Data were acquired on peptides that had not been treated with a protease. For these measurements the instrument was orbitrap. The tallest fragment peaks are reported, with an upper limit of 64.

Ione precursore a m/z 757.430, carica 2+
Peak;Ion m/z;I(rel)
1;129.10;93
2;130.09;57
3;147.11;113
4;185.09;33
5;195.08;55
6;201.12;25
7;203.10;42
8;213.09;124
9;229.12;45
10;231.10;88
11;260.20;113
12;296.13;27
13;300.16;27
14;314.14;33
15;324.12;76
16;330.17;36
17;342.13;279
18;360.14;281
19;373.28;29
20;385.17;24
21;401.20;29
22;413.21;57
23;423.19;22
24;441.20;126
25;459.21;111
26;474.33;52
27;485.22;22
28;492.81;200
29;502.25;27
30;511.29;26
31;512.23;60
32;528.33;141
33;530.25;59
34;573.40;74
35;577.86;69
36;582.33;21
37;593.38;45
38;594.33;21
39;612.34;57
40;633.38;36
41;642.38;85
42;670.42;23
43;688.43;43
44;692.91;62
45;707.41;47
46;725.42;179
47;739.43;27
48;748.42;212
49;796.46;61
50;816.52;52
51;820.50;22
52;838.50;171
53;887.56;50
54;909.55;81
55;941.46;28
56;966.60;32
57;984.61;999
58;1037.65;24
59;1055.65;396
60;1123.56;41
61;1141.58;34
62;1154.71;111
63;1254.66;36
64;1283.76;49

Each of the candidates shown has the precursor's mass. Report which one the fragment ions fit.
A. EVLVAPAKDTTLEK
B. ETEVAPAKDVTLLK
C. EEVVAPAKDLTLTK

ETEVAPAKDVTLLK, labeled B. b and y ions matched: 3 for A, 24 for B and 2 for C.

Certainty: confident
What each peak is:
- 129.10: y1-H2O
- 130.09: y1-NH3
- 147.11: y1
- 201.12: int. VT
- 203.10: a2
- 213.09: b2-H2O
- 229.12: int. EV
- 231.10: b2
- 260.20: y2
- 300.16: int. EVA
- 330.17: int. TEV
- 342.13: b3-H2O
- 360.14: b3
- 373.28: y3
- 401.20: int. TEVA
- 441.20: b4-H2O
- 459.21: b4
- 474.33: y4
- 492.81: y9 2+
- 502.25: a5
- 511.29: int. PAKDV
- 512.23: b5-H2O
- 528.33: y10 2+
- 530.25: b5
- 573.40: y5
- 577.86: y11 2+
- 612.34: int. PAKDVT
- 633.38: y12-H2O 2+
- 642.38: y12 2+
- 670.42: y6-H2O
- 688.43: y6
- 692.91: y13 2+
- 748.42: precursor-H2O 2+
- 816.52: y7
- 887.56: y8
- 941.46: b9
- 966.60: y9-H2O
- 984.61: y9
- 1055.65: y10
- 1123.56: b11-H2O
- 1141.58: b11
- 1154.71: y11
- 1254.66: b12
- 1283.76: y12